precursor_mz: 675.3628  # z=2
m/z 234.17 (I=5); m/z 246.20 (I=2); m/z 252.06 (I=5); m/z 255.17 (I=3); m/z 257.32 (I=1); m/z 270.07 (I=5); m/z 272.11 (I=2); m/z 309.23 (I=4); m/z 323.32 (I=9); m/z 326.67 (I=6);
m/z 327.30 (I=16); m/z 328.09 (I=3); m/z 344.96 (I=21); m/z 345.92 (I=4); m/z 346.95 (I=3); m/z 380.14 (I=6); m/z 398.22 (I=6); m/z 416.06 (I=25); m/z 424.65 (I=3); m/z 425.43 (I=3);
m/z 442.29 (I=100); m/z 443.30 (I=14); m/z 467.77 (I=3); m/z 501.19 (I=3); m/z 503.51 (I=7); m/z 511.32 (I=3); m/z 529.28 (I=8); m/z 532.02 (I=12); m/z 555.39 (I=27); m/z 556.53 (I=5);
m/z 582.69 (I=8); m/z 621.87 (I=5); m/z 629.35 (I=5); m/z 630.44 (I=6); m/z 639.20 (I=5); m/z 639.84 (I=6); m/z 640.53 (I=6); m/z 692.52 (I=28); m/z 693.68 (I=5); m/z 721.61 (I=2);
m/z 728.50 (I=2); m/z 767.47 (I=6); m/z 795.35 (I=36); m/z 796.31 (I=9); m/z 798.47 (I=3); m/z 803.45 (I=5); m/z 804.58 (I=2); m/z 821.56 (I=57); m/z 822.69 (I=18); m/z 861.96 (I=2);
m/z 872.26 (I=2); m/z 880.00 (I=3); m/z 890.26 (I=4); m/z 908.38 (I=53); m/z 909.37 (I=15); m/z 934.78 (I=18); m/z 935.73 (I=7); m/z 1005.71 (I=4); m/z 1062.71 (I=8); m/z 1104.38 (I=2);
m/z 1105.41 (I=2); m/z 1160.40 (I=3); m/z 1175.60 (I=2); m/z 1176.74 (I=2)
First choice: (fo)-ASTGAIEHIPVAR
Estimated probability: 85%
Chemical formula: C58H96N18O19
Theoretical neutral mass: 1348.7099 Da
Error: +0.8 ppm
Intensity explained: 79%
Backbone bonds with an ion: 9 of 12
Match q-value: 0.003
Organism: Bacillus subtilis
Residues whose order the peaks leave open: A1-T3, P10-V11
Peak assignments: 246.20 (y2); 270.07 (b3-H2O); 327.30 (y3-H2O or b4-H2O); 344.96 (b4); 398.22 (b5-H2O); 416.06 (b5); 442.29 (y4); 443.30 (y4 isotope); 467.77 (y8++); 511.32 (b6-H2O); 529.28 (b6); 532.02 (y10++); 555.39 (y5); 556.53 (y5 isotope); 692.52 (y6); 693.68 (y6 isotope); 767.47 (a8); 795.35 (b8); 796.31 (b8 isotope); 803.45 (y7-H2O); 821.56 (y7); 822.69 (y7 isotope); 908.38 (b9); 909.37 (b9 isotope); 934.78 (y8); 935.73 (y8 isotope); 1062.71 (y10); 1175.60 (b12); 1176.74 (b12 isotope)

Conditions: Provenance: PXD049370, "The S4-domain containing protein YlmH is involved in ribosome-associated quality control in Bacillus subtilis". Sample species: Bacillus subtilis subsp. subtilis str. 168. Conditions of this sample: strain: 168; material: cells; medium: LB; extract: anti-FLAG affinity pull-down, in-gel tryptic digest. The peptides result from digestion with trypsin. Instrument | Q Exactive Plus. MS2 resolution: low (0.5 m/z tolerance).